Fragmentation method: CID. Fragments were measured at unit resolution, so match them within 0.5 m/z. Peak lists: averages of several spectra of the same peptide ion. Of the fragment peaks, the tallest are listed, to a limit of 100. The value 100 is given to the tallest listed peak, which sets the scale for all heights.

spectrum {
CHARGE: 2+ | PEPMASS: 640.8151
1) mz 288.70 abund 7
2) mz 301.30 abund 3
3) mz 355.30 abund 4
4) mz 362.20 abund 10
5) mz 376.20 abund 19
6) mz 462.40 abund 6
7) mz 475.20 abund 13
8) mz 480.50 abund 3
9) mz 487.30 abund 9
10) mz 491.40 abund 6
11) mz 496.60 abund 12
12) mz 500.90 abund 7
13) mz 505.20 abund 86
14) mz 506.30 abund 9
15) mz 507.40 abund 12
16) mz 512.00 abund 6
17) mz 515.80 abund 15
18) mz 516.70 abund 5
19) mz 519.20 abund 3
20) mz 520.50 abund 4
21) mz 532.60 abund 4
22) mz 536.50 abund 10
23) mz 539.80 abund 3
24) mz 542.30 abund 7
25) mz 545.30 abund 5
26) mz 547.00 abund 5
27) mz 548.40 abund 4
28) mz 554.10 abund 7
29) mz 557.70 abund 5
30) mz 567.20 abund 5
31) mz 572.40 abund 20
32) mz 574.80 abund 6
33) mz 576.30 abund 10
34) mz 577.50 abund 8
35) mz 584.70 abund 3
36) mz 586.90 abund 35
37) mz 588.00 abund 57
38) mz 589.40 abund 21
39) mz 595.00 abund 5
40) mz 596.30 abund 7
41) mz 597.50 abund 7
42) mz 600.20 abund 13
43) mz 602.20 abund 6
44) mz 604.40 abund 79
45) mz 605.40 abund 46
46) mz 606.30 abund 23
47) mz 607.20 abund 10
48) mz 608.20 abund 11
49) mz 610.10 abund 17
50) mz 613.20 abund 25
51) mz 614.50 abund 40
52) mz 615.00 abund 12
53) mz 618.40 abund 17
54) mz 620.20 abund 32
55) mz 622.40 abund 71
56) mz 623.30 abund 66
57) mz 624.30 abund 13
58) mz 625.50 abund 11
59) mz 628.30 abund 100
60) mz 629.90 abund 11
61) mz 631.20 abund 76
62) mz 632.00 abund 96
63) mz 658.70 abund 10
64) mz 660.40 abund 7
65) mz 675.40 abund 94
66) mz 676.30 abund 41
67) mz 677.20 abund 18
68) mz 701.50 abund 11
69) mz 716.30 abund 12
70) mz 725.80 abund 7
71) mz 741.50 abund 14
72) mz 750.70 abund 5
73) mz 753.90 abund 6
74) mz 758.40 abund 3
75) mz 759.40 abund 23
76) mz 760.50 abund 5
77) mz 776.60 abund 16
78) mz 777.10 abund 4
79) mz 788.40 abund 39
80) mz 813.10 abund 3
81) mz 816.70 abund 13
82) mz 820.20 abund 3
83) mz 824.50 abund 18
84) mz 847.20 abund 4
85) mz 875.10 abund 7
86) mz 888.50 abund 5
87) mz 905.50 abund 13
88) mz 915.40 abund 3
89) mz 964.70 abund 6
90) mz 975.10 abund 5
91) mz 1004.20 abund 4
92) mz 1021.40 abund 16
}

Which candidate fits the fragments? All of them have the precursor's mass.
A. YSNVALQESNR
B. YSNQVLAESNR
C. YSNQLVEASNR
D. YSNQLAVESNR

D fits best.

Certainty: near certain, 99%
Peaks accounted for:
376.20  y3
505.20  y4
604.40  y5
675.40  y6
788.40  y7
515.80  y9++
905.50  b8
475.20  b4-H2O
660.40  b6-NH3
758.40  b7-H2O
759.40  b7-NH3
888.50  b8-NH3
632.00  prec-H2O++
506.30  y4 13C
676.30  y6 13C
760.50  b7-NH3 13C